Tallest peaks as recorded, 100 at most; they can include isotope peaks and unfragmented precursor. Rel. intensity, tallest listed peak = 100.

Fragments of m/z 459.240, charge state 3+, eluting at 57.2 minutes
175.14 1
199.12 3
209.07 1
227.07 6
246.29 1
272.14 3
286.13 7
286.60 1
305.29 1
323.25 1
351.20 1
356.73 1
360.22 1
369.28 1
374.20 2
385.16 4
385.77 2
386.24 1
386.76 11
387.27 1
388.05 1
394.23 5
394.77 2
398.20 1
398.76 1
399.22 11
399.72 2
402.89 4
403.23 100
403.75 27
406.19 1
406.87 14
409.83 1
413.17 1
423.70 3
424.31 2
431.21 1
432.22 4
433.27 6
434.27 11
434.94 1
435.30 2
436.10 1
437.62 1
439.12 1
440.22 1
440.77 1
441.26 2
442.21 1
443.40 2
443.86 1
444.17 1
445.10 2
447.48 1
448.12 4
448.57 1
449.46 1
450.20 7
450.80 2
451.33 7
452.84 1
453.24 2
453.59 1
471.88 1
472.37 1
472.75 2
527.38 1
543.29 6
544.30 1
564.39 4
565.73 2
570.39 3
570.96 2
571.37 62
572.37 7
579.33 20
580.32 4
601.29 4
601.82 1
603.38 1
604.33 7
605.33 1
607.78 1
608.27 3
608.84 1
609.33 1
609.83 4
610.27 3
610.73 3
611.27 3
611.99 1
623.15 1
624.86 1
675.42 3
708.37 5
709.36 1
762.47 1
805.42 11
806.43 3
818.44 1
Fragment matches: 432.22 y3 +WAR; 579.33 y4 +F; 708.37 y5 +E; 805.42 y6 +P; 403.23 y6²⁺; 434.27 b1 +(tmtpro)-E; 571.37 b2 +H; 399.22 b4²⁺ +PE; 601.29 b7²⁺ +FWA; 543.29 a2; 572.37 b2 13C; 580.32 y4 13C; 709.36 y5 13C; 806.43 y6 13C
Hits:
- (tmtpro)-EHPEFWAR (confident)
Mods: a TMTpro tag on the N-terminus
Formula: C58[13C]7H91N15[15N]2O16
Theoretical neutral mass: 1374.7005 Da
Bonds covered: 6 of 7
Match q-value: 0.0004
Protein: TPR repeat protein (KY5_6180, A0A291QI13)
Location: 378-385
Taxon: Streptomyces formicae

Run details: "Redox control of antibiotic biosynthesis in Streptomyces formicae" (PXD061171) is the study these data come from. The origin of the sample is Streptomyces formicae. Experimental condition: material: whole-cell biomass; medium: SFM agar; time: 5 days growth. Digestion of the proteins employed trypsin. Instrument and fragmentation method: Orbitrap Eclipse, CID. Fragment tolerance: 0.5 m/z.